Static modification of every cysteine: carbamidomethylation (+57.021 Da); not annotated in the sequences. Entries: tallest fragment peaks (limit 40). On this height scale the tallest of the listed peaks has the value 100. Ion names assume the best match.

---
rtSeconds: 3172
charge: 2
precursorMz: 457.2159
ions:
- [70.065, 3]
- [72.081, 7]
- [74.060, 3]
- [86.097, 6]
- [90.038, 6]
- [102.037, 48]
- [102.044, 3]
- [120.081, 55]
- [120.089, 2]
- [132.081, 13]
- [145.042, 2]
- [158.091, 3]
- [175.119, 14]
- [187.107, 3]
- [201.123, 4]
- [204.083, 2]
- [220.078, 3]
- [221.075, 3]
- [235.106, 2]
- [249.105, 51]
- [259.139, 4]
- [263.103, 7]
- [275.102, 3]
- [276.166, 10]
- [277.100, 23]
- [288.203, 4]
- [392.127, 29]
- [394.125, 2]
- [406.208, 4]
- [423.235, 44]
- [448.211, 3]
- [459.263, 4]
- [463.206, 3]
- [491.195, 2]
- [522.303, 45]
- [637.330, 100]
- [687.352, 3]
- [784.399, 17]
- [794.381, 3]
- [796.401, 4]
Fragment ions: none made
Proposed sequence: none found
Observed mass: 912.417 Da

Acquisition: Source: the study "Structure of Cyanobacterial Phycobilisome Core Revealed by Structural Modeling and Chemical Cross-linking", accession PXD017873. Sample origin: Synechocystis sp. PCC 6803 substr. GT-S. Recorded for this sample: treatment: BS3 chemical cross-linking. Protease for the digest: trypsin. Analysis was carried out on Q Exactive HF.